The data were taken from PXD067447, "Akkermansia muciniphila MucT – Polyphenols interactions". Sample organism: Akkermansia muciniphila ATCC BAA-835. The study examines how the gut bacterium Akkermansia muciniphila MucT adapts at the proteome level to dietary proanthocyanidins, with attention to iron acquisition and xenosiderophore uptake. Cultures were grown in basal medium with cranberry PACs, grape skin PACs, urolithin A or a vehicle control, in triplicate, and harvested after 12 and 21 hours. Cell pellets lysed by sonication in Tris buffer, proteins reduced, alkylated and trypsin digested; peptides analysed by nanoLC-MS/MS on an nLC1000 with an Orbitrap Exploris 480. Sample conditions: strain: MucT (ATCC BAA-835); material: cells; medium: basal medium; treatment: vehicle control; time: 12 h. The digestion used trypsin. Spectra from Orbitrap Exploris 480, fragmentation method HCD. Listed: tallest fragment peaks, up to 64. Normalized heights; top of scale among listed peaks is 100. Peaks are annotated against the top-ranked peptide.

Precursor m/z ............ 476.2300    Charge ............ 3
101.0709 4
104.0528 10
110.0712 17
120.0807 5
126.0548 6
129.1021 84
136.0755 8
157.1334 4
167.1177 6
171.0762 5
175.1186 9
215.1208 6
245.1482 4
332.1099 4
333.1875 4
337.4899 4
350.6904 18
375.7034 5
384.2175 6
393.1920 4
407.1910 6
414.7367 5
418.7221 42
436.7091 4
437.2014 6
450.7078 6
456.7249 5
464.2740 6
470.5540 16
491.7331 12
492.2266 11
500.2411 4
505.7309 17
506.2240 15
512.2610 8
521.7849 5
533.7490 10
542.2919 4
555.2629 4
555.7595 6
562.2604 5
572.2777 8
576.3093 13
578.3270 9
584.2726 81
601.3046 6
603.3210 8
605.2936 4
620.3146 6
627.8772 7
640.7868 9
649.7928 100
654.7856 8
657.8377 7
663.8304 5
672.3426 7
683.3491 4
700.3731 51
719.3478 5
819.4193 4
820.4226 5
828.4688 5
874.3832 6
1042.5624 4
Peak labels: 175.1186 (y_1) | 333.1875 (y_3) | 245.1482 (y_4^2) | 418.7221 (y_7^2) | 533.7490 (y_9^2) | 584.2726 (y_10^2) | 649.7928 (y_11^2) | 601.3046 (y_5-NH3) | 672.3426 (y_6-NH3) | 640.7868 (y_11-H2O^2) | 470.5540 (parent-NH3^3) | 332.1099 (internal TDD) | 104.0528 (imm(M)) | 120.0807 (imm(F))
Proposed peptide: KMTDDFAERTGR (99%)
PTMs: none
Formula: C58H95N19O21S
Calculated monoisotopic mass: 1425.6671 Da
Precursor mass error: +0.8 ppm
Bond coverage: 7 of 11
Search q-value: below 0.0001
Protein match: methylmalonyl-CoA mutase (Amuc_1983, B2UNS8)
Protein's organism: Akkermansia muciniphila
Precursor neutral mass: 1425.668 Da
Apparently also in the isolation window: QSGGRGQYGHVVIDVKPNERGK, charge 5, m/z 477.06; its peaks: 603.3210 (y_5) | 700.3731 (y_6) | 828.4688 (y_7) | 1042.5624 (y_9)